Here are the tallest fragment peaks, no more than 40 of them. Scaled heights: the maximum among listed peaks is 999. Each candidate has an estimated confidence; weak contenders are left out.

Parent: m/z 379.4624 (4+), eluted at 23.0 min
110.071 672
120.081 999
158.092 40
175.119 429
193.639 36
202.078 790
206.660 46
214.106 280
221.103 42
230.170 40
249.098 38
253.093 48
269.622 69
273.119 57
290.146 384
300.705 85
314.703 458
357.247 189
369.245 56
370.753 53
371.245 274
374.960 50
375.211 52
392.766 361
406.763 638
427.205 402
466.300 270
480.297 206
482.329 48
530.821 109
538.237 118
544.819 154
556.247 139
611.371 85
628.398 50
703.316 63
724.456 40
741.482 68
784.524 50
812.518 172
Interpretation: [+229.1629]-RLELAFEHDR, probability 99%
Elemental formula: C64[13C]4H108N19[15N]O19
Matched intensity: 75%
Cleavages seen: 8 of 9
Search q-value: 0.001
Observed mass: 1513.820 Da
Order not fixed by the main ion series: L2-E3
Annotated peaks:
mz,ion
110.071,immonium H
120.081,immonium F
158.092,y1-NH3
175.119,y1
193.639,b1^2
214.106,y3^2
230.170,whole tag
253.093,int. HD
269.622,y4-H2O^2
273.119,y2-NH3
290.146,y2
314.703,b3^2
371.245,b4^2
374.960,prec-H2O^4
375.211,prec-H2O^4 M+1
406.763,b5^2
427.205,y3
480.297,b6^2
482.329,b2-NH3
538.237,y4-H2O
544.819,b7^2
556.247,y4
611.371,b3-NH3
628.398,b3
703.316,y5
724.456,b4-NH3
741.482,b4
784.524,a5
812.518,b5

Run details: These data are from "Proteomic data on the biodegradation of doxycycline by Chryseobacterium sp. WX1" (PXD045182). Species of origin: Chryseobacterium sp. P567. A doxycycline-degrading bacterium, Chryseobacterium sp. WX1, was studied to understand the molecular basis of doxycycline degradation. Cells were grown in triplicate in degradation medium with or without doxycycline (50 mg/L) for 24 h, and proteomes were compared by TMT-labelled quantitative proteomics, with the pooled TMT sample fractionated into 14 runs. Conditions of this sample: strain: WX1; material: cells; time: 24 h; medium: doxycycline degradation medium. The sample was digested using trypsin. MS/MS on Orbitrap Exploris 480, fragmentation by HCD.